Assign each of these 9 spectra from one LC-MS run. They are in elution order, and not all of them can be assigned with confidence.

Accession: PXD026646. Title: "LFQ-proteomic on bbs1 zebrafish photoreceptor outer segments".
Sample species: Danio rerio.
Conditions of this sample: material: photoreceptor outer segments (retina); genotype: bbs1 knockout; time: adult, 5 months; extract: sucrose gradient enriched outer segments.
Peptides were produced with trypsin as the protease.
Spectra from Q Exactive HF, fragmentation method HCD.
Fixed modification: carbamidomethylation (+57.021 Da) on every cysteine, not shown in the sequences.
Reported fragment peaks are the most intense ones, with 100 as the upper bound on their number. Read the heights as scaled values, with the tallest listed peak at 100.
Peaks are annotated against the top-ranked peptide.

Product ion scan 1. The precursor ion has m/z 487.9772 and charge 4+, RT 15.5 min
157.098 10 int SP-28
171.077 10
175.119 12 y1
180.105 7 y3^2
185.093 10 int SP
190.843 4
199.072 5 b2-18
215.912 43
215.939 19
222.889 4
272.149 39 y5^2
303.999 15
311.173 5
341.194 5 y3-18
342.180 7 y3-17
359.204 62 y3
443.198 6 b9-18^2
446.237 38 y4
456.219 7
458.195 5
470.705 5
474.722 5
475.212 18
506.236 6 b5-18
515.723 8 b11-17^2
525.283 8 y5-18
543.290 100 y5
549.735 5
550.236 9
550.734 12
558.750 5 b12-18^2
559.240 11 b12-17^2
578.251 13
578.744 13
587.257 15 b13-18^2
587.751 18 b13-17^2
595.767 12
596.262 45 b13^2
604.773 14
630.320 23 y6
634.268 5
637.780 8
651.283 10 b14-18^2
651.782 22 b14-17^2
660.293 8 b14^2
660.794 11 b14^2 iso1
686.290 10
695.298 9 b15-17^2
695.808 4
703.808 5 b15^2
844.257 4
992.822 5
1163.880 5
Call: Q[Deamidated]SLGHGQHGSGSGQSPSPSR
ID confidence: 0.40
Runners-up: QSLGHGQHGSGSGQ[Deamidated]SPSPSR [0.25]; QSLGHGQ[Deamidated]HGSGSGQSPSPSR [0.20]
Observed mass: 1947.880 Da

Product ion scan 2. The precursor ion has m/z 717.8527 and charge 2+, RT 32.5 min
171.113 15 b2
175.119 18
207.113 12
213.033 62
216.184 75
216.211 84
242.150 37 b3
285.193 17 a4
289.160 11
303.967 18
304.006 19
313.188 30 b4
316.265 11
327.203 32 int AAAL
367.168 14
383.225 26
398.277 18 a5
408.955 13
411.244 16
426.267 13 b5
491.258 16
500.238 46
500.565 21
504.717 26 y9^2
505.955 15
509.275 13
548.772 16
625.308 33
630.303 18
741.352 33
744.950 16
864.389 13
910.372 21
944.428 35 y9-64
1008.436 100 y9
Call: VAAALPGM[Oxidation]ESTQDK at M+1
ID confidence: 0.65
Observed mass: 1433.691 Da (M+1 peak)

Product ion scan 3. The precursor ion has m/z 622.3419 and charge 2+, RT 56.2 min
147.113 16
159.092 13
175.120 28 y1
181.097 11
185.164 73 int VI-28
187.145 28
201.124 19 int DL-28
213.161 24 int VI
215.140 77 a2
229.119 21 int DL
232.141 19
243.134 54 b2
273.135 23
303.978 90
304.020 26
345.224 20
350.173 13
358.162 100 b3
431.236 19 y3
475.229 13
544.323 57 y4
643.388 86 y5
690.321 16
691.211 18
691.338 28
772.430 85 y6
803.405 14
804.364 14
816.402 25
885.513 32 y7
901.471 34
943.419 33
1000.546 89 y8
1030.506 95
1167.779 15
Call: LEDLEVIQQR at M+1
ID confidence: 0.99
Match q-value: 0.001; Observed mass: 1242.669 Da (M+1 peak); Stretches of unproven order: L1-E2

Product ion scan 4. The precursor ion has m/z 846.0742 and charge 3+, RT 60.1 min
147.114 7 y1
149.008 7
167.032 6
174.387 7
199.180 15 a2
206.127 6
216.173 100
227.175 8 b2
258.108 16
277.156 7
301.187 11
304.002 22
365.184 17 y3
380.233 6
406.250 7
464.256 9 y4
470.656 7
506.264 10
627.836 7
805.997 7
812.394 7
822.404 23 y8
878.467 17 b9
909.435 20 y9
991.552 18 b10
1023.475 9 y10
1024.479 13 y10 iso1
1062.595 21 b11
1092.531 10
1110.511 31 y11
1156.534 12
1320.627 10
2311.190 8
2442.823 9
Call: LLTGEHVGALAM[Oxidation]SESNSGSDVVSMK at M+1
ID confidence: 0.90
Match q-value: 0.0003; Observed mass: 2535.201 Da (M+1 peak); Stretches of unproven order: T3-A9, M12-E14, G18-V21, S23-M24

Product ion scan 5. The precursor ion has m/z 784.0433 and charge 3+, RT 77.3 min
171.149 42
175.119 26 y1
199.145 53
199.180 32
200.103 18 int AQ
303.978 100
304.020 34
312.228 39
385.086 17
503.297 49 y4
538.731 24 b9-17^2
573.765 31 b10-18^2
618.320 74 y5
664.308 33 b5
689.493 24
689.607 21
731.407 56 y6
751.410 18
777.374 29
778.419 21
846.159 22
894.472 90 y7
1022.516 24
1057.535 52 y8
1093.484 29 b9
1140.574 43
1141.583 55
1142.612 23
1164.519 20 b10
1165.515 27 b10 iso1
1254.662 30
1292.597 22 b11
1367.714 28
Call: SREYQLNDSAQYYLDSLQR at M+1
ID confidence: 0.99
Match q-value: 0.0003; Observed mass: 2349.108 Da (M+1 peak); Stretches of unproven order: S1-Q5, L6-S9, S16-Q18

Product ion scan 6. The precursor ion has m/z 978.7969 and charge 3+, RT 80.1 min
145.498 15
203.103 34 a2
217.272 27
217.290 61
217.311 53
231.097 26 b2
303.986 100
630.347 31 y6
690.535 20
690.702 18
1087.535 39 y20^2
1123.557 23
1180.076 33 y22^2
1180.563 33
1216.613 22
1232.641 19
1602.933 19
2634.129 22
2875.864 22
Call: TEDGTANAGSDYEFAEGTLVFKPGETVK at M+1
ID confidence: 0.60
Observed mass: 2933.369 Da (M+1 peak)

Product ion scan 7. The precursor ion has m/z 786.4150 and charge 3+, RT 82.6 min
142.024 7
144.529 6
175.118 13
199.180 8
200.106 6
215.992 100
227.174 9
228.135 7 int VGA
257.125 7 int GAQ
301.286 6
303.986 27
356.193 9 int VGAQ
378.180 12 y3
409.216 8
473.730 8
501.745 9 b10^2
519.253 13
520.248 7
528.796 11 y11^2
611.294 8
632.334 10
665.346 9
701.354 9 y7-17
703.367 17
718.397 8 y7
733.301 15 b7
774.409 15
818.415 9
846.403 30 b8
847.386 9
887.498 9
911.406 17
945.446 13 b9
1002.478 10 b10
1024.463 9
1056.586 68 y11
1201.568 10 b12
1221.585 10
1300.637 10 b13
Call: HFYGGNGIVGAQVPLGAGVALACK at M+1
ID confidence: 0.90
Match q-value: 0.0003; Observed mass: 2356.223 Da (M+1 peak); Stretches of unproven order: H1-G7, A11-Q12, P14-A17, G18-L21, A22-K24

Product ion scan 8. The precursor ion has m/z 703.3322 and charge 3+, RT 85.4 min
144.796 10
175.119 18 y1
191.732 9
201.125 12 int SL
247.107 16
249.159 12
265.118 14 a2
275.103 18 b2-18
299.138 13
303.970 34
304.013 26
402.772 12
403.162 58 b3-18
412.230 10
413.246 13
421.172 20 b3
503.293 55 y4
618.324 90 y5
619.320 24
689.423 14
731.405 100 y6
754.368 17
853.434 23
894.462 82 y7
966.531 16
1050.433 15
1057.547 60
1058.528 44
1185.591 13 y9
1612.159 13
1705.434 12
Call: EYQLNDSAQYYLDSLQR at M+2
ID confidence: 0.98
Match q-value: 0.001; Observed mass: 2106.975 Da (M+2 peak); Stretches of unproven order: E1-Q3, L4-A8, Q9-Y10, S14-Q16

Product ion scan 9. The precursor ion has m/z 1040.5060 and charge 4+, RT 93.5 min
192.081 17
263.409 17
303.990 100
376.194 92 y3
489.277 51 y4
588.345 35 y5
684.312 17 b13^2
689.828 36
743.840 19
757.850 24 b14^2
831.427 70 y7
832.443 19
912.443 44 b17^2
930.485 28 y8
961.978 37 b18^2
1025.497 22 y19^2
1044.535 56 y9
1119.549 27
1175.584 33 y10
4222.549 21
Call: AADEVESGKLDDHFPLVVWQTGSGTQTNMNVNEVISNR at M+1
ID confidence: 0.90
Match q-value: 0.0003; Observed mass: 4157.995 Da (M+1 peak); Stretches of unproven order: A1-H13, P15-V17, Q20-N28, N32-E33, S36-R38